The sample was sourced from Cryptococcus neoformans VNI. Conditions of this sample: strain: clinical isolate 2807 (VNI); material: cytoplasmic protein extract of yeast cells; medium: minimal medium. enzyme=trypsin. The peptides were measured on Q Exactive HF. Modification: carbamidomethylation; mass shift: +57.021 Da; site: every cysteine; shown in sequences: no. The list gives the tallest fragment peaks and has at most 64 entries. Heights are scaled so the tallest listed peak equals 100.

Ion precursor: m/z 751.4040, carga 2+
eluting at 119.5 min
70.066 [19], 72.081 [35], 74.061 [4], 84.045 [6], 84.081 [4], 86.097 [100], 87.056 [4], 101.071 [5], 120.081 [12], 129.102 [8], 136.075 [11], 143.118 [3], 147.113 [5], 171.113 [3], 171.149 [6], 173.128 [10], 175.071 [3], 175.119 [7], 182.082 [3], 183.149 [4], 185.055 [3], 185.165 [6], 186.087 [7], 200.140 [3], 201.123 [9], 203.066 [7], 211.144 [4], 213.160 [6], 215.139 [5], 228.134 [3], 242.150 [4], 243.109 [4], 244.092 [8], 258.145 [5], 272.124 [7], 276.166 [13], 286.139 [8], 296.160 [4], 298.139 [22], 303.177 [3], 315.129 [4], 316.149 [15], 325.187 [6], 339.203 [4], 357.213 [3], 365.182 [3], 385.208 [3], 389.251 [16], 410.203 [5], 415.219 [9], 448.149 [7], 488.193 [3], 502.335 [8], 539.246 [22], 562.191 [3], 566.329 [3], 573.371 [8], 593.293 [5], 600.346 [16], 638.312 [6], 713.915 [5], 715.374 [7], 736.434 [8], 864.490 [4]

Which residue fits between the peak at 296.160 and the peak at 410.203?
The gap comes to 114.043. The residue that fits is asparagine (N), residue mass 114.043.

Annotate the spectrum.
- y1 +R, 175.119
- y2 +T, 276.166
- y3 +I, 389.251
- y4 +I, 502.335
- y5 +A, 573.371
- y6 +Y, 736.434
- y7 +Q, 864.490
- b3 +[-17.0265]-QLA, 296.160
- b4 +N, 410.203
- b5 +E, 539.246
- b6 +V, 638.312
- a1, 84.045
- int AN, 186.087
- int VQ-CO, 200.140
- int IT, 215.139
- int VQ, 228.134
- int NE, 244.092
- int ANE, 315.129
- immonium V, 72.081
- immonium T, 74.061
- immonium L/I, 86.097
- immonium N, 87.056
- immonium Q, 101.071
- immonium Y, 136.075

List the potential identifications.
[-17.0265]-QLANEVQYAIITR (99%)

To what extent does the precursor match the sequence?
Compared with the calculated m/z (751.4041), the error amounts to -0.1 ppm.